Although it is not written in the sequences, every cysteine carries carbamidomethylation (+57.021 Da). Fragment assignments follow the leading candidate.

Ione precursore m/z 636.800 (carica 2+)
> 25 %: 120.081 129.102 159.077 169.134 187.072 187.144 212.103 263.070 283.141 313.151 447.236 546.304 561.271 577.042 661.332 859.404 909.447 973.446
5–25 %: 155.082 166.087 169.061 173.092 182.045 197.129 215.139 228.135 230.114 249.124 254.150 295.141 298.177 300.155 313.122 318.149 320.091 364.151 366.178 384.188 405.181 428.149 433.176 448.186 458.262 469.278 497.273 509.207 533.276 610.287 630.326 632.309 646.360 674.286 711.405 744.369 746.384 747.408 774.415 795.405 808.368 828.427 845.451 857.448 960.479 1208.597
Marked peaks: y1 +F 166.087, y2 +M[+15.9949] 313.122, y3 +D 428.149, y5 +FV 674.286, y7 +GK 859.404, y8 +N 973.446, b2 +DA 187.072, b3 +L 300.155, b7 746.384, b8 +V 845.451, b9 +D 960.479, y2-CH4SO 249.124, y3-CH4SO 364.151, y4-H2O 509.207, y5-CH4SO 610.287, y7-CH4SO 795.405, y8-CH4SO 909.447, b2-H2O 169.061, b8-NH3 828.427, a2 159.077, internal NGKF 447.236, imm F 120.081
Top hit: DALNGKFVDM[+15.9949]F
P(correct): 99%
Calculated mass: 1271.5856 Da; Matched intensity: 39%; Protein match: Chaperonin homolog Hsp-60, mitochondrial (hsp-60, P50140); Residues: 496-506; Species: Caenorhabditis elegans; Order not fixed by the main ion series: D1-A2, G5-K6

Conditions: Species of origin: Caenorhabditis elegans. The study asks whether the disordered C-terminal domain of the synaptonemal complex protein SYP-4 carries phosphorylation sites that regulate meiotic crossovers in C. elegans. HA-tagged SYP-4 was immunoprecipitated from meiotic nuclei of synchronised young adults (three biological replicates; two trypsin-digested, one chymotrypsin-digested) and analysed for phosphosites. There are no treatment or genotype comparisons. Sample details: strain: syp-4::ha(ie29); gfp::cosa-1(meIs8); genotype: HA-tagged SYP-4, GFP-tagged COSA-1; material: meiotic nuclei from germline; time: young adult (48 hours after L1); medium: peptone-enriched nematode growth medium with E. coli OP50; treatment: bait: anti-HA antibody (SYP-4::HA); extract: anti-HA immunoprecipitation, in-gel digestion. The proteins were cleaved with chymotrypsin.